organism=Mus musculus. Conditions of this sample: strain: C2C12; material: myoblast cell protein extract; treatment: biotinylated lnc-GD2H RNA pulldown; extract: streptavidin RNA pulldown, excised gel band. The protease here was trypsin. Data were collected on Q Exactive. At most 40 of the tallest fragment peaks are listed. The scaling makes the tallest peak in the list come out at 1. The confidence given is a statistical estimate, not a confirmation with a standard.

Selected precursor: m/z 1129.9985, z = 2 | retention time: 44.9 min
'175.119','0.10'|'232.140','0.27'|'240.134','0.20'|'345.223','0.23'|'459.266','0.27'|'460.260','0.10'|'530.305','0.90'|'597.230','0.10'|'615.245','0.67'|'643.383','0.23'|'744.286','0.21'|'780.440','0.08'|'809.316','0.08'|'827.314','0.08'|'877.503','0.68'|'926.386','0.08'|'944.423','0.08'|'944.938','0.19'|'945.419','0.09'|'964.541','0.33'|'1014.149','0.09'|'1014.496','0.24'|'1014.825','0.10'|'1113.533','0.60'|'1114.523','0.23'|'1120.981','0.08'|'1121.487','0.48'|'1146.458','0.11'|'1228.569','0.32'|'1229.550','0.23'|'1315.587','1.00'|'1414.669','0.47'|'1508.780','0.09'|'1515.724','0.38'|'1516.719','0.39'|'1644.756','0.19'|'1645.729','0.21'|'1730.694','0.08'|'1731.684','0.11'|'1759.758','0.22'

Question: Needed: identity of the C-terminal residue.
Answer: The residue is arginine (R).

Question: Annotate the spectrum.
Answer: y1 +R (175.119); y2 +G (232.140); y3 +I (345.223); y4 +N (459.266); y5 +A (530.305); y6 +I (643.383); y7 +H (780.440); y8 +P (877.503); y9 +S (964.541); y10 +C[Methylthio] (1113.533); y11 +D (1228.569); y12 +S (1315.587); y13 +V (1414.669); y14 +T (1515.724); y15 +E (1644.756); y16 +D (1759.758); y17²⁺ +K (944.423); b5 (615.245); b6 +E (744.286); b10 (1146.458); b5-H2O (597.230); b7-H2O (827.314); b8-H2O (926.386); precursor-H2O²⁺ (1120.981); precursor-NH3²⁺ (1121.487); y14 M+1 (1516.719)

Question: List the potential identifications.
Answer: {"[Gln->pyro-Glu]-QMEKDETVSDC[Methylthio]SPHIANIGR": "99%"}

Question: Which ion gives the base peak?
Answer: That's y12 at m/z 1315.587, in other words the last 12 residues (SDCSPHIANIGR), charge 1+.

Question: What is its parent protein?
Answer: F-actin-capping protein subunit beta (Capzb, P47757), residues 196 to 215.